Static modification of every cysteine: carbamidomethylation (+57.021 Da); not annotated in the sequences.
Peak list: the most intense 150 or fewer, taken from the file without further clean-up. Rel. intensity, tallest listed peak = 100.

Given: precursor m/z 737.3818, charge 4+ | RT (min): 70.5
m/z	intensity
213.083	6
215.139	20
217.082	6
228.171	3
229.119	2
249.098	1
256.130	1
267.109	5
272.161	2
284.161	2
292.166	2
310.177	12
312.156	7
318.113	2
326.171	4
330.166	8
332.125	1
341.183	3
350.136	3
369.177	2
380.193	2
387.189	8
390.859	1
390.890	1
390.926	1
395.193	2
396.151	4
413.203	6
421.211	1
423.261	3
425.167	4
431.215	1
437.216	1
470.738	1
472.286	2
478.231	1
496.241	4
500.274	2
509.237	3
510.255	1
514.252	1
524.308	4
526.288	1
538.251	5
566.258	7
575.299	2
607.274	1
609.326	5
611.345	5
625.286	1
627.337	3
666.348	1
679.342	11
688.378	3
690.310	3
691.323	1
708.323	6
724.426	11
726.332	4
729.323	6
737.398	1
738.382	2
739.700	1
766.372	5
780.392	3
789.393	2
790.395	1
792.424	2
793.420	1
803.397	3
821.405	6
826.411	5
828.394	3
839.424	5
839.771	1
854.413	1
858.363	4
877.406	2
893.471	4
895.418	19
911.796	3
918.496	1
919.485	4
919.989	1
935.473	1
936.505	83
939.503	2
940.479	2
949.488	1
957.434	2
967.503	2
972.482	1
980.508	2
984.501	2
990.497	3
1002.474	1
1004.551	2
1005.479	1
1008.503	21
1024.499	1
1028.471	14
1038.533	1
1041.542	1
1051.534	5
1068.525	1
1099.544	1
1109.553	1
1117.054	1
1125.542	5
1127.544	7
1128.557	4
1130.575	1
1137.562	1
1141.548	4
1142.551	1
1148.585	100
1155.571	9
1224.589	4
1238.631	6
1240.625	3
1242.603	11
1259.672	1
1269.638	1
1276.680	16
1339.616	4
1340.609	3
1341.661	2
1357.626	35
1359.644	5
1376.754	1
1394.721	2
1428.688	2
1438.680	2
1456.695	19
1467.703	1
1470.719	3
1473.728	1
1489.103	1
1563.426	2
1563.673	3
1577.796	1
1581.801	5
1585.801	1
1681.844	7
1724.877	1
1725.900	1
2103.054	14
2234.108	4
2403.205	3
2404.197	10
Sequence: TLDTLGIEHEIFSDVKPDPDLSTIYK
Est. probability: 99%
Matched intensity: 48%
Bond coverage: 19 of 25
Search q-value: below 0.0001
From protein: Aldehyde-alcohol dehydrogenase (adhE, A0A0B7H3C5)
Protein positions: 499-524
Measured neutral mass: 2945.498 Da
Peak assignments: 215.139 b(2), 217.082 internal-DT, 228.171 internal-VK, 229.119 internal-LD, 249.098 internal-EH-H2O, 267.109 internal-EH, 272.161 internal-TLG, 292.166 y(2)-H2O, 310.177 y(2), 312.156 b(3)-H2O, 326.171 internal-PDL, 330.166 b(3), 332.125 internal-FSD-H2O, 341.183 internal-KPD, 350.136 internal-FSD, 380.193 internal-IEH, 387.189 internal-DTLG, 396.151 internal-EHE, 413.203 b(4)-H2O, 423.261 y(3), 425.167 internal-PDPD, 431.215 b(4), 437.216 internal-GIEH, 509.237 internal-IEHE, 514.252 internal-PDLST, 524.308 y(4), 526.288 b(5)-H2O, 538.251 internal-PDPDL, 611.345 y(5), 625.286 internal-PDPDLS, 627.337 internal-PDLSTI, 688.378 y(12)^2, 724.426 y(6), 918.496 y(8)-H2O, 919.485 y(16)^2, 919.989 y(16)^2 iso1, 936.505 y(8), 980.508 b(9), 1051.534 y(9), 1109.553 b(10), 1117.054 y(19)^2, 1130.575 y(10)-H2O, 1148.585 y(10), 1276.680 y(11), 1577.796 y(14), 1724.877 y(15), 2403.205 y(21)
Likely co-fragmented peptide: ADMLVTWGVLGGAHEAMPTVR/3 at m/z 737.71, with 318.113 b(3), 472.286 y(4), 1068.525 y(10), 1125.542 y(11), 1238.631 y(12), 1394.721 y(14), 1681.844 y(16)

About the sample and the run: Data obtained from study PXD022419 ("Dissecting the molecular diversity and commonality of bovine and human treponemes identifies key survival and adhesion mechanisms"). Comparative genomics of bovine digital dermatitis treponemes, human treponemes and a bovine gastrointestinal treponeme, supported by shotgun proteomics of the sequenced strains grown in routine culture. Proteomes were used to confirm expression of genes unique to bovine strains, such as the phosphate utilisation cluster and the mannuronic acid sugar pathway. Sample conditions: organism: Treponema phagedenis; material: cell pellet. Proteolysis was carried out with trypsin. Run on Q Exactive.